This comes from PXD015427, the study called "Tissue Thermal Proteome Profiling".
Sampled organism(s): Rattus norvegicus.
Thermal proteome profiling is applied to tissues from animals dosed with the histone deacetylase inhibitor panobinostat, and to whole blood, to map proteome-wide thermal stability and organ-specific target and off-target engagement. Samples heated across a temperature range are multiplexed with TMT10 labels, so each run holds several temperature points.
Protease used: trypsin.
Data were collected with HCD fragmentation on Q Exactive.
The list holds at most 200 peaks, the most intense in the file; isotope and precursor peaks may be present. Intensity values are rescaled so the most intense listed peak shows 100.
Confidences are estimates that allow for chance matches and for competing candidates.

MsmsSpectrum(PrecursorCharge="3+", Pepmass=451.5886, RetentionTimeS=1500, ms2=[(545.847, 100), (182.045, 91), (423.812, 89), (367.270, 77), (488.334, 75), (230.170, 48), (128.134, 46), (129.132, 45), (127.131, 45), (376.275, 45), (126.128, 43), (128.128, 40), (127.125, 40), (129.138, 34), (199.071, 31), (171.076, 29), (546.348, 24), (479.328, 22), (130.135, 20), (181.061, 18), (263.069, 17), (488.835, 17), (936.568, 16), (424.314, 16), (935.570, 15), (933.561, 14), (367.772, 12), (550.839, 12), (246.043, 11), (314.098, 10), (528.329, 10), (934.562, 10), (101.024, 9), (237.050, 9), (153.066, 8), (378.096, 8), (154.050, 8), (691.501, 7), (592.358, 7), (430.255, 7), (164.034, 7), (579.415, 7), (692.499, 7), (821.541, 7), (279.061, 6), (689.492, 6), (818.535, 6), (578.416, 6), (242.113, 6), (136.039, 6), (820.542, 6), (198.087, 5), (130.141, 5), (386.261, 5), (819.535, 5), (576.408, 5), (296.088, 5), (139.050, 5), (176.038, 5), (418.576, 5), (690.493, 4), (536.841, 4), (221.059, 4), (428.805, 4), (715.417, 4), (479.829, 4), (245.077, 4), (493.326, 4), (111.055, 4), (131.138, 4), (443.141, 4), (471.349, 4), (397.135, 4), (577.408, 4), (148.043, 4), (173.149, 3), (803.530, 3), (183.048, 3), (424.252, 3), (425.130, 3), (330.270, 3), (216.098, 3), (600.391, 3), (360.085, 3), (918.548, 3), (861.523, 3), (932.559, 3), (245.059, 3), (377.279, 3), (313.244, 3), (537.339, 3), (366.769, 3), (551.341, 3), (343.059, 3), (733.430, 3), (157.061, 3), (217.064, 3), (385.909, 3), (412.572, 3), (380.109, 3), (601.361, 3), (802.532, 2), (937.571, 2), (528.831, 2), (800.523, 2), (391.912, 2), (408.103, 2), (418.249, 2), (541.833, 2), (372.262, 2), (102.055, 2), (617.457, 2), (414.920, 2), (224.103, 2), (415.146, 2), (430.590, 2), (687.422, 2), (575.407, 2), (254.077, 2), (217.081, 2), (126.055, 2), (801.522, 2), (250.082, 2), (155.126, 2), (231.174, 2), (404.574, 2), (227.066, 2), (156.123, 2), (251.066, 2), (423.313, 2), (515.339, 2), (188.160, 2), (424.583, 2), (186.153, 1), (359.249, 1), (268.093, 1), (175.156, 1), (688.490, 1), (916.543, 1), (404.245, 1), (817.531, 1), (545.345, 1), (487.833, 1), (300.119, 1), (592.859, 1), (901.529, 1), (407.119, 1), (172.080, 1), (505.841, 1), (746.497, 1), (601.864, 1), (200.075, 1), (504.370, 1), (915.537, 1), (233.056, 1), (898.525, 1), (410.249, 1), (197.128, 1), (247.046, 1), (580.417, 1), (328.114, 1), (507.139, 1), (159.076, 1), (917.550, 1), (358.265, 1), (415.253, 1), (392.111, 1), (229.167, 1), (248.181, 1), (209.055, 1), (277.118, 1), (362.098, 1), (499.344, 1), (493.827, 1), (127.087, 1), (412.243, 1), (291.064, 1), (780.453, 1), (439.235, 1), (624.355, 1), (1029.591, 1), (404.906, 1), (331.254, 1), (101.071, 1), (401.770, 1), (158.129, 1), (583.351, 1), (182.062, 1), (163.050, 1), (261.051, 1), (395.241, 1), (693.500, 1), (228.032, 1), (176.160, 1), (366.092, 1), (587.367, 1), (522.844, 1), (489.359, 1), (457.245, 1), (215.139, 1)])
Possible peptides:
1) (+42.01)-M(+15.99)SDDIK(+229.16)K(+229.16) [very likely]
Calculated mass: 1351.7423 Da
Precursor mass error: +1.2 ppm
Matched intensity: 40%
Bond coverage: 4 of 6
Precursor neutral mass: 1351.744 Da
Interpreted peaks: 126.128 tag reporter, 127.125 tag reporter, 127.131 tag reporter, 128.128 tag reporter, 128.134 tag reporter, 129.132 tag reporter, 129.138 tag reporter, 130.135 tag reporter, 130.141 tag reporter, 131.138 tag reporter, 230.170 tag ion, 231.174 tag ion iso1, 328.114 b3-CH4SO, 358.265 y1-H2O, 359.249 y1-NH3, 367.270 y2²⁺, 367.772 y2²⁺ iso1, 376.275 y1, 377.279 y1 iso1, 392.111 b3, 423.812 y3²⁺, 424.314 y3²⁺ iso1, 430.255 parent-CH4SO³⁺, 430.590 parent-CH4SO³⁺ iso1, 443.141 b4-CH4SO, 507.139 b4